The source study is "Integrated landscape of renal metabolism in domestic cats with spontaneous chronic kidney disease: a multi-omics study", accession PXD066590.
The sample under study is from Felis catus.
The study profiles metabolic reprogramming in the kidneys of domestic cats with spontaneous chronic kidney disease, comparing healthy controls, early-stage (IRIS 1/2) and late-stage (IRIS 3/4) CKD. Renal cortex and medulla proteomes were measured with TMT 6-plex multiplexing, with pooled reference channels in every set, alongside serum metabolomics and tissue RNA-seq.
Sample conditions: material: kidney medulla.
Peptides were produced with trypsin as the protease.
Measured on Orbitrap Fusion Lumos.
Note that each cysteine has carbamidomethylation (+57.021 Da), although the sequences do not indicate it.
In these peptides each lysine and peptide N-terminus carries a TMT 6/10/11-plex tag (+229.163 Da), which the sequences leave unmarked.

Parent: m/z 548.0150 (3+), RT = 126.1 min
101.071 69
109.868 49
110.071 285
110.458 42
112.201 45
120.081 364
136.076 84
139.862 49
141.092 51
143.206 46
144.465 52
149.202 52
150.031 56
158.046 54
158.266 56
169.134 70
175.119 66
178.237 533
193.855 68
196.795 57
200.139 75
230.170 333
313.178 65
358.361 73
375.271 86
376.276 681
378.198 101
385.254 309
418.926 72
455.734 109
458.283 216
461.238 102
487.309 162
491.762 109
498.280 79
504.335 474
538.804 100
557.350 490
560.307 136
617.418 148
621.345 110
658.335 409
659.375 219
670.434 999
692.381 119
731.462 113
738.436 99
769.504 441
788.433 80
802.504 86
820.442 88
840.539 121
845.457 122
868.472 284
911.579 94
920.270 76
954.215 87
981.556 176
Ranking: {"DLVIVAANLQK": 0.99}
Modifications: only the fixed ones
Molecular formula: C69[13C]8H134N16[15N]2O20
Theoretical neutral mass: 1641.0231 Da
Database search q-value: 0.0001
Taxon: Felis catus
Residues whose order the peaks leave open: D1-L2
Annotation:
670.43	b4
376.28	y1
557.35	b3
504.34	y2
769.50	b5
230.17	tag ion
458.28	b2
487.31	y2-NH3
617.42	y3
840.54	b6
731.46	y4
911.58	b7
802.50	y5
101.07	imm(Q)